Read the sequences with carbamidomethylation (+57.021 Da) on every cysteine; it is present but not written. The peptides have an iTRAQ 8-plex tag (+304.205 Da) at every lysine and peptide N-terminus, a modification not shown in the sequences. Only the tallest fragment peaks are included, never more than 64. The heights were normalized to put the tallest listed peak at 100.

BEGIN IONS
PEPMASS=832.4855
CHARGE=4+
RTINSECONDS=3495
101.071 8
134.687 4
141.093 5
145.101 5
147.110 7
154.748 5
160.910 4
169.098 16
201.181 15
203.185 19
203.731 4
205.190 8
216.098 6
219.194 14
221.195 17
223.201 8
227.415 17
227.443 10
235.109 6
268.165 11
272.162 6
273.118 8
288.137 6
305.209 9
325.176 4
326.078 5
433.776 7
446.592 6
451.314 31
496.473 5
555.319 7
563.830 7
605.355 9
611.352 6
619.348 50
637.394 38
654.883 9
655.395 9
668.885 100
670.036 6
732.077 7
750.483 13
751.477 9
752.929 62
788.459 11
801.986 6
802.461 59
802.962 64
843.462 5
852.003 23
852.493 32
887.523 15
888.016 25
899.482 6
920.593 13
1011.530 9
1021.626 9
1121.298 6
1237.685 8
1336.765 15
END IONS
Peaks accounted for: y1 +K = 451.314 | y2 +W = 637.394 | y3 +I = 750.483 | y5 +GL = 920.593 | y6 +T = 1021.626 | b2++ +KE = 433.776 | b4++ +EN = 555.319 | b5 +Q = 1237.685 | b5++ = 619.348 | b6 +V = 1336.765 | b6++ = 668.885 | b8++ +PA = 752.929 | b9++ +V = 802.461 | b10++ +V = 852.003 | b11++ +A = 887.523 | PA internal = 169.098 | SQ internal = 216.098 | VPA internal = 268.165 | SQG internal = 273.118 | imm. Q = 101.071 | whole tag = 305.209 | b9++ M+1 = 802.962
Sequences that fit:
* KEENQVPAVVAFSQGLTGLIWK (confidence 0.99)
PTMs: only the fixed ones
Calculated monoisotopic mass: 3325.9166 Da
Mass error: -1.1 ppm
Explained intensity: 63%
Backbone bonds with an ion: 13 of 21
Order not fixed by the main ion series: K1-E2, E3-N4, P7-A8, F12-L16, G18-L19

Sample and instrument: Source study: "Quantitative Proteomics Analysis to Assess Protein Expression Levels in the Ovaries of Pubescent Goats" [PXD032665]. The sample was obtained from Capra hircus. Sample conditions: strain: Anhui white goat; material: ovary; itraq mix: prepubertal and pubertal ovaries. Proteins were digested with trypsin. MS/MS acquired on Q Exactive HF.